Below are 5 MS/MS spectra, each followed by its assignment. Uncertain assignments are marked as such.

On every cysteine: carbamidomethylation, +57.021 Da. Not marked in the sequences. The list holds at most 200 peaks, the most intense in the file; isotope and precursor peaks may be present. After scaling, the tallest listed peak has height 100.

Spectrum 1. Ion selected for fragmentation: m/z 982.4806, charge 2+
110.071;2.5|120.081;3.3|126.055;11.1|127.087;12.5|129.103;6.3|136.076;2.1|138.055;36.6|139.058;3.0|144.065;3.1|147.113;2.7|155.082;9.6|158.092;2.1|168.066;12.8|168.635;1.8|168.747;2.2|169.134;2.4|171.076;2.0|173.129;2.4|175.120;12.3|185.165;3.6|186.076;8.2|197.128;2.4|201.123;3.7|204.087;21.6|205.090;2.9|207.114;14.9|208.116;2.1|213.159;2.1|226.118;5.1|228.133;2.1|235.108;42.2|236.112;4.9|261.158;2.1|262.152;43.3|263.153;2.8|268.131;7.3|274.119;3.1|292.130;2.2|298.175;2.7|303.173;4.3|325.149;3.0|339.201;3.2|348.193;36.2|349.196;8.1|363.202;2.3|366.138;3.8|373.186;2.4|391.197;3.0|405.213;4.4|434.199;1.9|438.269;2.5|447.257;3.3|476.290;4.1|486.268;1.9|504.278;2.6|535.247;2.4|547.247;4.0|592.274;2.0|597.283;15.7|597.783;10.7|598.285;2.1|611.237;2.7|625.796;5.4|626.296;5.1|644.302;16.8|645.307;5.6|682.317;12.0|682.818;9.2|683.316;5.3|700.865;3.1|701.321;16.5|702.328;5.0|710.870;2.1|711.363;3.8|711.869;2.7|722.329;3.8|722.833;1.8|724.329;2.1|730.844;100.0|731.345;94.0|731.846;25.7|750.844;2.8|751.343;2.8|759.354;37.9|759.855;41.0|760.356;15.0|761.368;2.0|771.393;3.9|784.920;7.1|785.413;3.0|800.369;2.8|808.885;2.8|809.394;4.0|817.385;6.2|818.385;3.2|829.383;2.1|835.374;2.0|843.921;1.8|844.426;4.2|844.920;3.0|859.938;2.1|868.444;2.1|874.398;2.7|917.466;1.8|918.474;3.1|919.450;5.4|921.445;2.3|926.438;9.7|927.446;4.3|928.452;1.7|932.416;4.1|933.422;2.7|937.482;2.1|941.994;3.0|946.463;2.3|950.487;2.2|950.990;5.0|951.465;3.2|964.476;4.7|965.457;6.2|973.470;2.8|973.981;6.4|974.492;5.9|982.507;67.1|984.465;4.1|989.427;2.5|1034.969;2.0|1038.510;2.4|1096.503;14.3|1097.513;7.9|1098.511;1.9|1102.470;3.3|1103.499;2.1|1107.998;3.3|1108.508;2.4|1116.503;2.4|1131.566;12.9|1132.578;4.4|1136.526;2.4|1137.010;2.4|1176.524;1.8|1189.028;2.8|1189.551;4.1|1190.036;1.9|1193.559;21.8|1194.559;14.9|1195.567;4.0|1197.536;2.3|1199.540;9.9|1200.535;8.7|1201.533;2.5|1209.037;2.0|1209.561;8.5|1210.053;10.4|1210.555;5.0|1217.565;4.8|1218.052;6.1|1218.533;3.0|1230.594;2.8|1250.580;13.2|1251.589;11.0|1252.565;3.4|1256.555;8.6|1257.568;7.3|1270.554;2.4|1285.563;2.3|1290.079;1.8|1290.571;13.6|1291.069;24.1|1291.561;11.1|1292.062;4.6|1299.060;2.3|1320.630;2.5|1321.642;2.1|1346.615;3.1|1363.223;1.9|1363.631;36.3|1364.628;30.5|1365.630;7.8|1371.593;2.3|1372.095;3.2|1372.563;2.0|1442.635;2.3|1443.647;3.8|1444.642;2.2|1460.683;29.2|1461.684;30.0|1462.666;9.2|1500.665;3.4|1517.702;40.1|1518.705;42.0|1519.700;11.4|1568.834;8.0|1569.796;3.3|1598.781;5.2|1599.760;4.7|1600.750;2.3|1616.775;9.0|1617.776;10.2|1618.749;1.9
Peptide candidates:
1. SFIVGPP(ox)GPP(ox)GPQGPP(ox)GDSR (75%)
Interpreted peaks:
* 175.120 = y1
* 262.152 = y2
* 434.199 = y4
* 547.247 = y5
* 644.302 = y6
* 701.321 = y7
* 829.383 = y8
* 926.438 = y9
* 1096.503 = y11
* 1193.559 = y12
* 597.283 = y12++
* 1250.580 = y13
* 625.796 = y13++
* 1363.631 = y14
* 682.317 = y14++
* 1460.683 = y15
* 730.844 = y15++
* 1517.702 = y16
* 759.354 = y16++
* 1616.775 = y17
* 808.885 = y17++
* 235.108 = b2
* 348.193 = b3
* 447.257 = b4
* 504.278 = b5
* 158.092 = y1-NH3
* 1176.524 = y12-NH3
* 1443.647 = y15-NH3
* 722.329 = y15-NH3++
* 1500.665 = y16-NH3
* 750.844 = y16-NH3++
* 800.369 = y17-NH3++
* 486.268 = b5-H2O
* 207.114 = a2
* 476.290 = a5
* 973.470 = parent-H2O++
* 127.087 = int(GP-CO)
* 155.082 = int(GP)
* 171.076 = int(P(ox)G)
* 185.165 = int(IV-CO)
* 213.159 = int(IV)
* 226.118 = int(PQ)
* 268.131 = int(GPP(ox))
* 325.149 = int(GPP(ox)G)
* 120.081 = immonium F
* 208.116 = a2 isotope
* 236.112 = b2 isotope
* 263.153 = y2 isotope
* 349.196 = b3 isotope
* 597.783 = y12++ isotope
* 598.285 = y12++ 2nd isotope
* 626.296 = y13++ isotope
* 645.307 = y6 isotope
* 682.818 = y14++ isotope
* 683.316 = y14++ 2nd isotope
* 702.328 = y7 isotope
* 722.833 = y15-NH3++ isotope
* 731.345 = y15++ isotope
* 731.846 = y15++ 2nd isotope
* 751.343 = y16-NH3++ isotope
* 759.855 = y16++ isotope
* 760.356 = y16++ 2nd isotope
* 927.446 = y9 isotope
* 928.452 = y9 2nd isotope
* 1097.513 = y11 isotope
* 1098.511 = y11 2nd isotope
* 1194.559 = y12 isotope
* 1195.567 = y12 2nd isotope
* 1251.589 = y13 isotope
* 1364.628 = y14 isotope
* 1365.630 = y14 2nd isotope
* 1444.642 = y15-NH3 isotope
* 1461.684 = y15 isotope
* 1518.705 = y16 isotope
* 1519.700 = y16 2nd isotope
* 1617.776 = y17 isotope

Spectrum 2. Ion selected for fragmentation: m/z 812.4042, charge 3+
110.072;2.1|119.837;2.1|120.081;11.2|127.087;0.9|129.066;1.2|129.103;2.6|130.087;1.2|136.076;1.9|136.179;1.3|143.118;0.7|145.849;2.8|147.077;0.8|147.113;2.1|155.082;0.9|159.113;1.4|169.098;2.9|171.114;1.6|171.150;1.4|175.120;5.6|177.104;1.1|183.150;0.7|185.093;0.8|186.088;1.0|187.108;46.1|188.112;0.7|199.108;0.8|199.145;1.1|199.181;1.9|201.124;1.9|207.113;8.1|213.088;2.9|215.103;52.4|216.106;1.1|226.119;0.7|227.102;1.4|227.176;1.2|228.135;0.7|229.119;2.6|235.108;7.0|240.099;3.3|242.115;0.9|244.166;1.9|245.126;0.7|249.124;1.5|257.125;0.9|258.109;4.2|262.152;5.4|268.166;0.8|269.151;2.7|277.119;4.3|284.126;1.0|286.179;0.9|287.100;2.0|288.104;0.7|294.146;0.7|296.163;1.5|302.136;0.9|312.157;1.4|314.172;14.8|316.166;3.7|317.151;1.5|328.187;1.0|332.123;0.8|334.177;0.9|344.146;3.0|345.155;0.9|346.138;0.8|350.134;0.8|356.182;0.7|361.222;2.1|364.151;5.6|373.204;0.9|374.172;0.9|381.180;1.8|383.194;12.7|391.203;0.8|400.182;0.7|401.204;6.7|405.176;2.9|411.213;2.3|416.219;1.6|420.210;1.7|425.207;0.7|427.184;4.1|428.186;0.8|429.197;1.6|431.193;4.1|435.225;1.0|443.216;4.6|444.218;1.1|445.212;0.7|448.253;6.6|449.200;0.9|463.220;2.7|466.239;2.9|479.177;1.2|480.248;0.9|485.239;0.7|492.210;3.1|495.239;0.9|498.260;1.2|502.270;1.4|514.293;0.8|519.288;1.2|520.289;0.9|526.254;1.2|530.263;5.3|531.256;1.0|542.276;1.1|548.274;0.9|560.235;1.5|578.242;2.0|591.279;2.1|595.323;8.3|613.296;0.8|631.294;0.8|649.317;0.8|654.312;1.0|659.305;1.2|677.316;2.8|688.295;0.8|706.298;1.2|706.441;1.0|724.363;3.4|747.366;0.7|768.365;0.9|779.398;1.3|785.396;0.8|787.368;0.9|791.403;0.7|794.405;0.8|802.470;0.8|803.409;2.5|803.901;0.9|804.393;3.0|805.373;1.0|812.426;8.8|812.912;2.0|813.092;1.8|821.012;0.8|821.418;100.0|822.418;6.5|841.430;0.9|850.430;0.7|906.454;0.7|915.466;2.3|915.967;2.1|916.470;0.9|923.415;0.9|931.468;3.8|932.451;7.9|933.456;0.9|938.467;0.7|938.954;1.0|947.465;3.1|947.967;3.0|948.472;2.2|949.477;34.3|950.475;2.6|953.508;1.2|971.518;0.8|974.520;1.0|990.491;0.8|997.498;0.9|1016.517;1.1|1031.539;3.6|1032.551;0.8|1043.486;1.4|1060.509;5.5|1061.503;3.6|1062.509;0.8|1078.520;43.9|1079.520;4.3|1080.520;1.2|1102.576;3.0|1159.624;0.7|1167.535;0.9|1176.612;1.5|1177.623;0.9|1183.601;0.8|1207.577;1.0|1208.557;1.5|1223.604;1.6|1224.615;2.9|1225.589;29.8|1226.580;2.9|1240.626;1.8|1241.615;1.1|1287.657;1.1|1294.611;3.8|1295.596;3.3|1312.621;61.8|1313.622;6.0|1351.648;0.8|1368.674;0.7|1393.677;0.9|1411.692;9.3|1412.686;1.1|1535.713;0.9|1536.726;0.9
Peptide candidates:
1. VDIDVPDVDVQGPDW(ox)HLKM(ox)PK (35%)
Interpreted peaks:
* 147.113 = y1
* 244.166 = y2
* 391.203 = y3
* 971.518 = y7
* 1183.601 = y9
* 1240.626 = y10
* 1368.674 = y11
* 841.430 = y14++
* 947.465 = y16++
* 215.103 = b2
* 328.187 = b3
* 443.216 = b4
* 542.276 = b5
* 129.103 = y1-H2O
* 130.087 = y1-NH3
* 374.172 = y3-NH3
* 502.270 = y4-NH3
* 1176.612 = y10-CH4SO
* 1223.604 = y10-NH3
* 1351.648 = y11-NH3
* 915.466 = y16-CH4SO++
* 938.467 = y16-H2O++
* 938.954 = y16-NH3++
* 425.207 = b4-H2O
* 187.108 = a2
* 110.072 = immonium H
* 188.112 = a2 isotope
* 216.106 = b2 isotope
* 444.218 = b4 isotope
* 915.967 = y16-CH4SO++ isotope
* 916.470 = y16-CH4SO++ 2nd isotope
* 947.967 = y16++ isotope
* 948.472 = y16++ 2nd isotope
* 1177.623 = y10-CH4SO isotope

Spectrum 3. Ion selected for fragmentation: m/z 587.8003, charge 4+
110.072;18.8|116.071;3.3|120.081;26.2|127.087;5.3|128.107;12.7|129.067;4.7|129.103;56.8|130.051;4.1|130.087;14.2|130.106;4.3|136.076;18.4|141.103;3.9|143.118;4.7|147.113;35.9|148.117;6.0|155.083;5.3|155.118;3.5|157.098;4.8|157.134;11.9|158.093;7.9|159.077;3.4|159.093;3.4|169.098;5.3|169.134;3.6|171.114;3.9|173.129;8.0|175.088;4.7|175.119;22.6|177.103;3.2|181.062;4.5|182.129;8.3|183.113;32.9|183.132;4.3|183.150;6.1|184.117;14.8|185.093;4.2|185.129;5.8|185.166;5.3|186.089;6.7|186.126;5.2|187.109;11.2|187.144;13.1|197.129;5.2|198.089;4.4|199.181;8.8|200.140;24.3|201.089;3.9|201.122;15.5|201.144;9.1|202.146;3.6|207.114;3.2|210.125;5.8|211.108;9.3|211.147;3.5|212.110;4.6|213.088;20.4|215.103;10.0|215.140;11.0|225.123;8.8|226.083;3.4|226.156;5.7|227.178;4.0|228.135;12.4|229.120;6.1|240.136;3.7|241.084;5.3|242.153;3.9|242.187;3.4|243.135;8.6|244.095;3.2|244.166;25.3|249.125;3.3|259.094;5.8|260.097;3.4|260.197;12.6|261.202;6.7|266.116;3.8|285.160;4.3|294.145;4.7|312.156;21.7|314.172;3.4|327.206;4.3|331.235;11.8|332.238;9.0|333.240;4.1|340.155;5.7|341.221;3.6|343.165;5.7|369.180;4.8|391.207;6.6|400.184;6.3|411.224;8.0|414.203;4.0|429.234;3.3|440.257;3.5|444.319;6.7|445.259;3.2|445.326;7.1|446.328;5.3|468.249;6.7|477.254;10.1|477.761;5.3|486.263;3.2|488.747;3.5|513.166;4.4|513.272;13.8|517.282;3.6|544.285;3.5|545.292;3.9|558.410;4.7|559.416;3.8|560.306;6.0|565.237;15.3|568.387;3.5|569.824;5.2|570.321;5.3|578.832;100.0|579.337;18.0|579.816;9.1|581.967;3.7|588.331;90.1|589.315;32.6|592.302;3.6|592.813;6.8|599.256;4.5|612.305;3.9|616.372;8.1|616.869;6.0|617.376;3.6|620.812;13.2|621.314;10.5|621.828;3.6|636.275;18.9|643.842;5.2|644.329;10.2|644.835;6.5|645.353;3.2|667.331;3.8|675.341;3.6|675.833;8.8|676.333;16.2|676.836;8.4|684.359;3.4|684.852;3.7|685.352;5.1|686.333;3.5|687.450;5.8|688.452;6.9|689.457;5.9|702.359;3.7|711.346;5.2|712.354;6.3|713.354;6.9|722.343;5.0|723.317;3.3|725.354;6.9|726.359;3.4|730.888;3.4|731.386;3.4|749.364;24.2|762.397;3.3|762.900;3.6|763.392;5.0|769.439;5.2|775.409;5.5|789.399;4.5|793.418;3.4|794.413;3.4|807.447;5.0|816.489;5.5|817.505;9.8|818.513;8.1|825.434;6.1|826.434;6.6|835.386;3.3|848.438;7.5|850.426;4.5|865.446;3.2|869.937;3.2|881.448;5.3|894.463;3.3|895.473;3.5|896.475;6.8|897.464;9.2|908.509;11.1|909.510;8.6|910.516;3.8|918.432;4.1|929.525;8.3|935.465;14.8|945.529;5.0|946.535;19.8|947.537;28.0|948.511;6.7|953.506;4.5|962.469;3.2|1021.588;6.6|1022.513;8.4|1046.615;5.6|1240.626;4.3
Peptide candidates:
1. VDINAPDVGVQGPDW(ox)HLKM(ox)PK (35%)
Interpreted peaks:
* 147.113 = y1
* 244.166 = y2
* 391.207 = y3
* 769.439 = y6
* 486.263 = y7++
* 592.302 = y9++
* 1240.626 = y10
* 620.812 = y10++
* 684.852 = y11++
* 869.937 = y15++
* 215.103 = b2
* 513.272 = b5
* 725.354 = b7
* 881.448 = b9
* 129.103 = y1-H2O
* 130.087 = y1-NH3
* 226.156 = y2-H2O
* 327.206 = y3-CH4SO
* 568.387 = y5-CH4SO
* 560.306 = y9-CH4SO++
* 612.305 = y10-NH3++
* 675.833 = y11-H2O++
* 676.333 = y11-NH3++
* 187.109 = a2
* 110.072 = immonium H
* 159.093 = immonium W
* 130.106 = y1-H2O isotope
* 148.117 = y1 isotope
* 621.314 = y10++ isotope
* 676.836 = y11-NH3++ isotope
* 685.352 = y11++ isotope
* 726.359 = b7 isotope

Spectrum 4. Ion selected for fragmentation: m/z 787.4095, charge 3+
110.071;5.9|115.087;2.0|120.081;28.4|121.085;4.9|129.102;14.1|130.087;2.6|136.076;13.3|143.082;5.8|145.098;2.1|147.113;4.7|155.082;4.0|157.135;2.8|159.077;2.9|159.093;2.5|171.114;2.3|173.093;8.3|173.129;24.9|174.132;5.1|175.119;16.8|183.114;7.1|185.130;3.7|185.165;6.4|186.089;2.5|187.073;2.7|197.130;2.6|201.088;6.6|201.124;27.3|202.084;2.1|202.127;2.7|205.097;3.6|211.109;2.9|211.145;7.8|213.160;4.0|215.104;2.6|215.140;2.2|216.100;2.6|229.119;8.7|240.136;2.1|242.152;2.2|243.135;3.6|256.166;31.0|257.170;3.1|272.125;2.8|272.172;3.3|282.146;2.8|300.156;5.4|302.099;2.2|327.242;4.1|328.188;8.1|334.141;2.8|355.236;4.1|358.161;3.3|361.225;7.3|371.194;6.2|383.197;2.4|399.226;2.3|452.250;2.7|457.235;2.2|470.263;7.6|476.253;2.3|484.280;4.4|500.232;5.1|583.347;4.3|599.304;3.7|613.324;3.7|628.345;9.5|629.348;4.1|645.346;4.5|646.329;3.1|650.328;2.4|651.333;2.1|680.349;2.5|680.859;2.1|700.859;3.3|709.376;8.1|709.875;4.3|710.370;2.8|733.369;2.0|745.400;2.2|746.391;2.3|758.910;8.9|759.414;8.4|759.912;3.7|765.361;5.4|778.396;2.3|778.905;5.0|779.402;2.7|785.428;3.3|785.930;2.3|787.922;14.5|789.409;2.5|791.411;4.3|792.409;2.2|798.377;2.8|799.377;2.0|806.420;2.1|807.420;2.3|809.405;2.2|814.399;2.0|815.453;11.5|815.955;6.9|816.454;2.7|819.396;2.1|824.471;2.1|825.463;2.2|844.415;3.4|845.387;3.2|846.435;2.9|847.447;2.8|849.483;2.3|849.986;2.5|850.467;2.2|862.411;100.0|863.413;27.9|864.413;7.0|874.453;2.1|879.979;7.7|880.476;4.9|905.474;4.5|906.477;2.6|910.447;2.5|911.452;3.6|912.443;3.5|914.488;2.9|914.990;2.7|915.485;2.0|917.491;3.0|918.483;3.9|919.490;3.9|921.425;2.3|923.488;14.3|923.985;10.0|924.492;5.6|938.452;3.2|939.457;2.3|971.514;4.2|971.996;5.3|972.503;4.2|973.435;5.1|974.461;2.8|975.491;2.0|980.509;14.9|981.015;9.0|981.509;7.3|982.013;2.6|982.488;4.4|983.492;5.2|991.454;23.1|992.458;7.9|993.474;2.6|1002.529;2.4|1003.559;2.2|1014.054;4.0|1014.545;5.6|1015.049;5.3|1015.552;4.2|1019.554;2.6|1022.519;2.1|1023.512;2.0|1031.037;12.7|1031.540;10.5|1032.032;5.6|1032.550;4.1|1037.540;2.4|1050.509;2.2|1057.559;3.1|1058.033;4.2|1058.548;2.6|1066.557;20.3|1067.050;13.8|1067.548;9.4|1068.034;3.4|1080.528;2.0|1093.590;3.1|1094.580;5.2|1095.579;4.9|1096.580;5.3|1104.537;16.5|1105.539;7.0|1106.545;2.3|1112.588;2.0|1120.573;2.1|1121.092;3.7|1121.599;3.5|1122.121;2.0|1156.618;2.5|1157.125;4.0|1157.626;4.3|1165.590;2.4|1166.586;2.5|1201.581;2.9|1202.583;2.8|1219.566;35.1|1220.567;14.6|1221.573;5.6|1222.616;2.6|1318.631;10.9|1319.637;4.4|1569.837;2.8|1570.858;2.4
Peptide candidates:
1. EVATNSELVQS(fo)GKSEISELRR (25%)
2. EVATNSELVQSGKSEIS(fo)ELRR (25%)
3. EVATNSELVQSGKS(fo)EISELRR (20%)
4. EVATNSELVQSGK(fo)SEISELRR (15%)
These differ only in where the modification sits.
Interpreted peaks (best match):
* 175.119 = y1
* 645.346 = y11++
* 709.376 = y12++
* 758.910 = y13++
* 815.453 = y14++
* 879.979 = y15++
* 923.488 = y16++
* 980.509 = y17++
* 1031.037 = y18++
* 1066.557 = y19++
* 229.119 = b2
* 300.156 = b3
* 844.415 = b8
* 700.859 = y12-NH3++
* 914.488 = y16-H2O++
* 971.996 = y17-NH3++
* 1022.519 = y18-NH3++
* 1057.559 = y19-H2O++
* 1058.033 = y19-NH3++
* 211.109 = b2-H2O
* 282.146 = b3-H2O
* 383.197 = b4-H2O
* 201.124 = a2
* 470.263 = int(ELVQ)
* 202.127 = a2 isotope
* 709.875 = y12++ isotope
* 710.370 = y12++ 2nd isotope
* 759.414 = y13++ isotope
* 759.912 = y13++ 2nd isotope
* 815.955 = y14++ isotope
* 816.454 = y14++ 2nd isotope
* 880.476 = y15++ isotope
* 914.990 = y16-H2O++ isotope
* 915.485 = y16-H2O++ 2nd isotope
* 923.985 = y16++ isotope
* 924.492 = y16++ 2nd isotope
* 972.503 = y17-NH3++ isotope
* 981.015 = y17++ isotope
* 981.509 = y17++ 2nd isotope
* 982.013 = y17++ 3rd isotope
* 1031.540 = y18++ isotope
* 1067.050 = y19++ isotope
* 1067.548 = y19++ 2nd isotope

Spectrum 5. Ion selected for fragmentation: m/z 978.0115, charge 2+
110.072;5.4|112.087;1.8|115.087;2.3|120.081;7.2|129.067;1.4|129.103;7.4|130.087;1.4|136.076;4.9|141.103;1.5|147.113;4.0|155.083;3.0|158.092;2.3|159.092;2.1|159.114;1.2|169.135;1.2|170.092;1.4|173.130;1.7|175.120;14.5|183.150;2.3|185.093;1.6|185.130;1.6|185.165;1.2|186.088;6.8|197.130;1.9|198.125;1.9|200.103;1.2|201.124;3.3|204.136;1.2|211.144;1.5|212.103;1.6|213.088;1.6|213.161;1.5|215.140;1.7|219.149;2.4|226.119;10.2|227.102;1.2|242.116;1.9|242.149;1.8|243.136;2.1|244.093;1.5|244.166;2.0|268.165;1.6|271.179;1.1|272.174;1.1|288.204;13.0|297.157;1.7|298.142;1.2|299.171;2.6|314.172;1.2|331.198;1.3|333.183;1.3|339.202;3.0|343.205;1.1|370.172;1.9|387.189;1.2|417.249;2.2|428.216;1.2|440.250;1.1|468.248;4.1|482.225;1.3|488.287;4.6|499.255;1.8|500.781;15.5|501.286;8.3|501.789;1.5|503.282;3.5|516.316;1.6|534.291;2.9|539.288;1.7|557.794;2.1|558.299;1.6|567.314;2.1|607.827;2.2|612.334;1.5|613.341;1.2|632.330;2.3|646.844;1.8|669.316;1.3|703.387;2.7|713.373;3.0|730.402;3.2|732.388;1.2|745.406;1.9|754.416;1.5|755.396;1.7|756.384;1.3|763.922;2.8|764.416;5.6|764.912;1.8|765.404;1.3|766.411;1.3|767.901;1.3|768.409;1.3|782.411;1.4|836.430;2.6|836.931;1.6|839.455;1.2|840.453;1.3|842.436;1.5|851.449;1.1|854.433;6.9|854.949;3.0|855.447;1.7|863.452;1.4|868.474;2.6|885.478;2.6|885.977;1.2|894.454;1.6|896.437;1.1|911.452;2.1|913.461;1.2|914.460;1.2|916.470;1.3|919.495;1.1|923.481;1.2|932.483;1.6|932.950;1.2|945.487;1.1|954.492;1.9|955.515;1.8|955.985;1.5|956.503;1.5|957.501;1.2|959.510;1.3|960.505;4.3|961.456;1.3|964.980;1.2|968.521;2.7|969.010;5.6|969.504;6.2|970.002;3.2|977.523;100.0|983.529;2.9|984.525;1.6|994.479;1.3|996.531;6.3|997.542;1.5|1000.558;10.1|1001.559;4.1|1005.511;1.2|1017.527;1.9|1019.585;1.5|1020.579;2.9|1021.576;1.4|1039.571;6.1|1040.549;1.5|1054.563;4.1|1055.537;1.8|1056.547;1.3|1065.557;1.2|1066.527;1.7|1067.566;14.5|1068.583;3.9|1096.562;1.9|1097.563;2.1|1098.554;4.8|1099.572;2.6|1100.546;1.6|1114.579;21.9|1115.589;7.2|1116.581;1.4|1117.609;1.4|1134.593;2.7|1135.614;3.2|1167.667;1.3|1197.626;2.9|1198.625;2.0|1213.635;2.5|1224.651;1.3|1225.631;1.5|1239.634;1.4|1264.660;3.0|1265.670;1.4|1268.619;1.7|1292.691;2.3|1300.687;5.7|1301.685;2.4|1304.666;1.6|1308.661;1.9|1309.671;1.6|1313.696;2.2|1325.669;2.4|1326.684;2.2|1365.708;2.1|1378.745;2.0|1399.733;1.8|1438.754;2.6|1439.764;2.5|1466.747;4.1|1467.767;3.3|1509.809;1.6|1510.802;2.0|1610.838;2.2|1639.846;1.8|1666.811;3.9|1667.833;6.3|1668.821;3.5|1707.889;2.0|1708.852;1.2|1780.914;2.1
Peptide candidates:
1. GQLEALQ(deam)VDGGRLEAELR (95%)
Mods: deamidation on Q7
Monoisotopic mass: 1954.0120 Da
Intensity explained: 27%
Interpreted peaks:
* 175.120 = y1
* 288.204 = y2
* 417.249 = y3
* 488.287 = y4
* 730.402 = y6
* 1000.558 = y9
* 500.781 = y9++
* 607.827 = y11++
* 764.416 = y14++
* 885.478 = y16++
* 186.088 = b2
* 299.171 = b3
* 428.216 = b4
* 499.255 = b5
* 612.334 = b6
* 840.453 = b8
* 1225.631 = b12
* 1667.833 = b16
* 1780.914 = b17
* 983.529 = y9-NH3
* 1097.563 = y10-H2O
* 1098.554 = y10-NH3
* 1197.626 = y11-NH3
* 1325.669 = y12-H2O
* 1438.754 = y13-H2O
* 1509.809 = y14-H2O
* 1510.802 = y14-NH3
* 1639.846 = y15-NH3
* 482.225 = b5-NH3
* 994.479 = b10-H2O
* 158.092 = a2
* 271.179 = a3
* 969.010 = parent-H2O++
* 314.172 = int(LEA)
* 112.087 = immonium R-NH3
* 501.286 = y9++ isotope
* 501.789 = y9++ 2nd isotope
* 613.341 = b6 isotope
* 764.912 = y14++ isotope
* 885.977 = y16++ isotope
* 969.504 = parent-H2O++ isotope
* 970.002 = parent-H2O++ 2nd isotope
* 984.525 = y9-NH3 isotope
* 1001.559 = y9 isotope
* 1198.625 = y11-NH3 isotope
* 1439.764 = y13-H2O isotope

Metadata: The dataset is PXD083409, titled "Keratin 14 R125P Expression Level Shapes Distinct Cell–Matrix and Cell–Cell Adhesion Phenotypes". The sample was obtained from Homo sapiens. Recorded for this sample: material: integrin adhesion complexes from keratinocytes; time: 72 h culture; extract: DTBP-crosslinked integrin adhesion complex isolation, in-gel trypsin digestion. The peptides result from digestion with trypsin. Instrument = Q Exactive HF.